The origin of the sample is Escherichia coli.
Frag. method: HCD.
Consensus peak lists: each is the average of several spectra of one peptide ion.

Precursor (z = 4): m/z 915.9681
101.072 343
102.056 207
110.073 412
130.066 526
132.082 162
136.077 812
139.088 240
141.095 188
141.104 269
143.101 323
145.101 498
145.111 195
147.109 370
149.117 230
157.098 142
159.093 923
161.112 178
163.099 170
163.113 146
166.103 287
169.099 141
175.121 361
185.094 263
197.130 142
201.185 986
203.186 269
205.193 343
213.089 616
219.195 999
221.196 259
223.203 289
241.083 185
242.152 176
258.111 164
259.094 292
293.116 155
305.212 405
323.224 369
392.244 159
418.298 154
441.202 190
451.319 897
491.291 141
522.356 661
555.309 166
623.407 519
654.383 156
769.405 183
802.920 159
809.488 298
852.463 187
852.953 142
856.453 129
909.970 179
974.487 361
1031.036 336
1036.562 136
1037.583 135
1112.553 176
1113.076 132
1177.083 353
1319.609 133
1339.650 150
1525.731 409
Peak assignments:
- y_1, 451.319
- y_2, 522.356
- y_3, 623.407
- y_4, 809.488
- b_1, 392.244
- b_2, 555.309
- b_3, 654.383
- b_4, 769.405
- b_8(2+), 802.920
- b_9(2+), 852.463
- b_10(2+), 909.970
- b_11(2+), 974.487
- b_12(2+), 1031.036
- b_13(2+), 1112.553
- b_14(2+), 1177.083
- immonium Q, 101.072
- immonium E, 102.056
- immonium Y, 136.077
- immonium W, 159.093
- whole tag, 305.212
- b_9(2+) M+1, 852.953
Candidates:
- (+304.21)-SYVDC(+57.02)QDK(+304.21)VDELYELQEEWTAK(+304.21): 99%
Modifications: an iTRAQ 8-plex tag on the N-terminus, carbamidomethylation on C5, an iTRAQ 8-plex tag on K8 and an iTRAQ 8-plex tag on K22
Calculated monoisotopic mass: 3659.8433 Da
Share of listed intensity explained: 39%
Protein match: Glycogen phosphorylase (glgP, P0AC86)
Protein positions: 762-783
Protein's organism: Escherichia coli
Residues the ladder does not order: C5-K8, L15-E18